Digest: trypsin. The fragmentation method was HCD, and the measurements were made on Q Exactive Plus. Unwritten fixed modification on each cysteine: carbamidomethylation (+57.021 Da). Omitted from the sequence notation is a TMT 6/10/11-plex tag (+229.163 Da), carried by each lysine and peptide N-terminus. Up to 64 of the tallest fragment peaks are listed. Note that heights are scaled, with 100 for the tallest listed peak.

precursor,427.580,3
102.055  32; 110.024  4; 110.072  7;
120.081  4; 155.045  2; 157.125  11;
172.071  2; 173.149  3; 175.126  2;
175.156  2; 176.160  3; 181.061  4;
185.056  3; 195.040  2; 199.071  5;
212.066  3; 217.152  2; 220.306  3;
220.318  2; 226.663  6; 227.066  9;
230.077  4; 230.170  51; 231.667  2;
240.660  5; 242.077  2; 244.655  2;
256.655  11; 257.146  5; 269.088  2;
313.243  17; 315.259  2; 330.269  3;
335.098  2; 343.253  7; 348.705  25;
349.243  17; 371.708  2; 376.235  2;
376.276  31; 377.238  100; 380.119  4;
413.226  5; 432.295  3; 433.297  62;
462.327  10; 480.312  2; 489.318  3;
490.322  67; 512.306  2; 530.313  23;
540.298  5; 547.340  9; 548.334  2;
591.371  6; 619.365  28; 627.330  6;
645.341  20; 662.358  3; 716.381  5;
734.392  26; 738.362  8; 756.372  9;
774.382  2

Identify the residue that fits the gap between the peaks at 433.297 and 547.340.
Between the peaks lies a gap of 114.043, matching asparagine (N), for which the residue mass is 114.043.

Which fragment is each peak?
102.06,imm E
120.08,imm F
172.07,internal NG
217.15,y2^2
230.08,internal DN
230.17,intact tag
349.24,a1
376.28,y1
377.24,b1
433.30,y2
462.33,a2
490.32,b2
530.31,y3-17
547.34,y3
591.37,a3
619.37,b3
645.34,y4-17
716.38,b4-18
734.39,b4
774.38,y5-17

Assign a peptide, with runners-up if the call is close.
{"FLEDNGK": "confident, 99%"}